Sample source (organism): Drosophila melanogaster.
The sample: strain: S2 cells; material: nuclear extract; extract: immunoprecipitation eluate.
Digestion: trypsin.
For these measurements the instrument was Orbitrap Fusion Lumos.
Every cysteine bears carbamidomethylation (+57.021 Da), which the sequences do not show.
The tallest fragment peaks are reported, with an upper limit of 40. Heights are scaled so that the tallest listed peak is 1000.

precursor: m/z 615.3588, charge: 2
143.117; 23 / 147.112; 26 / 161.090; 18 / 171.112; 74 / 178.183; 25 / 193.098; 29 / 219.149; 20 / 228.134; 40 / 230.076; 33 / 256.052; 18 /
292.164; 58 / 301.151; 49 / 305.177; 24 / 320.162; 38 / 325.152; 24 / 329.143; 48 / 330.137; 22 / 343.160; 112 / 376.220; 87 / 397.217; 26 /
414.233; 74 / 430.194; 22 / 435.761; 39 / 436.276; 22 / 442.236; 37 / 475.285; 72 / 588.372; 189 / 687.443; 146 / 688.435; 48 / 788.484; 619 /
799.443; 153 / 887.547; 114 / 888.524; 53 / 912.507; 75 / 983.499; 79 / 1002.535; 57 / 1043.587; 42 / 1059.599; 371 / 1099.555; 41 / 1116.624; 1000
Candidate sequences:
- IGGDVTVLVAGTK - very strong, 99%
Mods: none
Precursor error: +0.3 ppm
Bonds covered: 11 of 12
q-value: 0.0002
Protein match: LD07532p (wal, Q7KLW5)
Organism: Drosophila melanogaster
Residues the ladder does not order: G11-T12
Peak assignments:
* 147.112 = y1 +K
* 305.177 = y3 +GT
* 376.220 = y4 +A
* 475.285 = y5 +V
* 588.372 = y6 +L
* 687.443 = y7 +V
* 788.484 = y8 +T
* 887.547 = y9 +V
* 1059.599 = y11 +GD
* 1116.624 = y12 +G
* 171.112 = b2 +IG
* 228.134 = b3 +G
* 343.160 = b4 +D
* 442.236 = b5 +V
* 435.761 = y9-17^2
* 325.152 = b4-18
* 143.117 = a2
* 414.233 = a5
* 230.076 = GGD internal
* 329.143 = GGDV internal